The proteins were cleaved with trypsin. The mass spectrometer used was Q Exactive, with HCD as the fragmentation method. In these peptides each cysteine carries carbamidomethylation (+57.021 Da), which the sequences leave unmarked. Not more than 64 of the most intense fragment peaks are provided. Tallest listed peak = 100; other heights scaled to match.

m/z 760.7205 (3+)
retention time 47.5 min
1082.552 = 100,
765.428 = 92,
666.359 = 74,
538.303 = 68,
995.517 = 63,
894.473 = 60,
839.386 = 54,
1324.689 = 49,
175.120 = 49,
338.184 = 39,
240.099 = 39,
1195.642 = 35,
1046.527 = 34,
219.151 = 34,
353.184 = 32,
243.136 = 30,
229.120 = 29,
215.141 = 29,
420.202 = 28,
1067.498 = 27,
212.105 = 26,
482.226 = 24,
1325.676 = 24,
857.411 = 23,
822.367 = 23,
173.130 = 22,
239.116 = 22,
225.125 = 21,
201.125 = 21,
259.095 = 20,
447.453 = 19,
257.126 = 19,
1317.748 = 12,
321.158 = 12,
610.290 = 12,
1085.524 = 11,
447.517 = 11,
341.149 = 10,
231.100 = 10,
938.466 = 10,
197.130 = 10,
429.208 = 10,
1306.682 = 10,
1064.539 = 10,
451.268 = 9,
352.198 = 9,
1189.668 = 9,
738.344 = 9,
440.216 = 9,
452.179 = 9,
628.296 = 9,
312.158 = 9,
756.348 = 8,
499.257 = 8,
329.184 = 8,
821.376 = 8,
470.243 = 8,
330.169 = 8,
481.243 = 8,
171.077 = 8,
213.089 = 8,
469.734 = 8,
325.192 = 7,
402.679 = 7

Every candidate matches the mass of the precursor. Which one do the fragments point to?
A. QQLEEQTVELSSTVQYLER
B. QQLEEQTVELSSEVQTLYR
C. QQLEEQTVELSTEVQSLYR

Chosen: C (QQLEEQTVELSTEVQSLYR).

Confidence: 99%
Peak assignments:
175.120: y1 +R
338.184: y2 +Y
451.268: y3 +L
538.303: y4 +S
666.359: y5 +Q
765.428: y6 +V
894.473: y7 +E
995.517: y8 +T
1082.552: y9 +S
1195.642: y10 +L
1324.689: y11 +E
257.126: b2 +QQ
499.257: b4 +LE
628.296: b5 +E
756.348: b6 +Q
857.411: b7 +T
1085.524: b9 +VE
321.158: y2-17
1064.539: y9-18
1306.682: y11-18
239.116: b2-18
240.099: b2-17
352.198: b3-18
353.184: b3-17
481.243: b4-18
482.226: b4-17
610.290: b5-18
738.344: b6-18
839.386: b7-18
938.466: b8-18
1067.498: b9-18
173.130: internal TV-28
201.125: internal TV
213.089: internal TE-18
215.141: internal LE-28
225.125: internal LE-18
229.120: internal VE
231.100: internal TE
243.136: internal LE
259.095: internal EE
312.158: internal TVE-18
329.184: internal QTV
330.169: internal TVE